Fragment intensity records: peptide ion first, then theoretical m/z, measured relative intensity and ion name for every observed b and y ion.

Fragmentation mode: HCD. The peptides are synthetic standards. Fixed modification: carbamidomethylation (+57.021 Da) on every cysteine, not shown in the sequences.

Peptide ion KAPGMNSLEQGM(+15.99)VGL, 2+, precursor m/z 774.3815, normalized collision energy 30
132.102  0.14 y1
189.123  0.34 y2
200.139  0.47 b2
288.192  0.53 y3
435.227  0.09 y4
464.731  0.06 b9++
485.254  0.14 b5
492.249  0.10 y5
528.761  0.13 b10++
557.271  1.00 b11++
599.297  0.17 b6
620.307  0.10 y6
630.789  0.77 b12++
680.323  0.19 b13++
686.329  0.12 b7
708.834  0.17 b14++
799.413  0.33 b8
928.456  0.51 b9
1056.514  0.35 b10
1113.536  0.41 b11
1260.571  0.31 b12
1348.624  0.13 y13

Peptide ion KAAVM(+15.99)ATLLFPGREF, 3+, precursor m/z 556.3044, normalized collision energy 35
166.086  0.13 y1
259.144  0.04 b5++
303.156  0.34 y5++
345.186  0.05 b7++
370.245  0.04 b4
376.690  0.04 y6++
508.251  0.13 y4
517.280  0.03 b5
605.304  1.00 y5
689.365  0.10 b7
752.373  0.28 y6
802.449  0.24 b8
865.457  0.10 y7
915.533  0.16 b9
978.541  0.02 y8
1062.602  0.01 b10

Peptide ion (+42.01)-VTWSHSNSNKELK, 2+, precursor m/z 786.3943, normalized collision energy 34
147.113  0.87 y1
243.134  0.44 b2
260.197  1.00 y2
389.239  0.31 y3
471.209  0.33 b8++
517.334  0.18 y4
528.775  0.65 y9++
572.291  0.40 y10++
592.278  0.16 b10++
656.799  0.70 b11++
665.331  0.48 y11++
713.341  0.26 b12++
715.855  0.61 y12++
718.409  0.18 y6
740.336  0.21 b6
832.452  0.37 y7
919.484  1.00 y8
1055.454  0.19 b9
1056.543  0.77 y9
1143.575  0.71 y10
1183.549  0.24 b10
1312.592  0.24 b11

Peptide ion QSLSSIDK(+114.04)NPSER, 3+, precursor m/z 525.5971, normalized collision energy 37
175.119  0.12 y1
216.098  0.04 b2
244.627  0.11 y4++
304.162  0.03 y2
329.182  0.02 b3
391.194  0.13 y3
422.717  0.02 y6++
480.231  0.02 y7++
488.246  1.00 y4
602.289  0.30 y5
844.427  0.08 y6
959.454  0.14 y7
1072.538  0.02 y8
1159.570  0.02 y9
1246.602  0.02 y10

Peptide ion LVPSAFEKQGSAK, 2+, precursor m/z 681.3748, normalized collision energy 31
147.113  0.03 y1
213.160  0.05 b2
218.150  0.01 y2
362.203  0.01 y4
483.256  0.04 y9++
490.262  0.02 y5
526.772  0.06 y10++
575.299  1.00 y11++
618.357  0.03 y6
624.833  0.03 y12++
747.400  0.03 y7
894.468  0.04 y8
965.505  0.04 y9
1052.537  0.05 y10
1149.590  0.16 y11

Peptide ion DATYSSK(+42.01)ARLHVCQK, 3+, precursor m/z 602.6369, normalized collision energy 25
147.113  0.01 y1
187.071  0.19 b2
288.119  0.19 b3
451.182  0.01 b4
506.279  0.05 y8++
538.214  0.01 b5
591.332  0.05 y9++
634.848  0.25 y10++
678.364  0.96 y11++
759.896  1.00 y12++
810.420  0.74 y13++
830.399  0.01 b14++

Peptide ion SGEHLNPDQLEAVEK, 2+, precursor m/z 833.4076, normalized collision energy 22
147.113  0.11 y1
276.155  0.21 y2
375.224  0.09 y3
411.162  0.39 b4
446.261  0.18 y4
524.246  0.68 b5
575.304  0.04 y5
610.781  0.10 b11++
638.289  0.95 b6
646.299  0.25 b12++
695.833  0.08 b13++
696.859  0.46 y12++
760.355  0.11 b14++
761.381  0.05 y13++
816.446  0.13 y7
850.369  0.18 b8
978.428  0.07 b9
1028.526  1.00 y9
1091.512  0.09 b10
1142.569  0.76 y10
1220.554  0.15 b11
1255.653  0.23 y11
1291.591  0.12 b12
1390.660  0.23 b13
1519.702  0.12 b14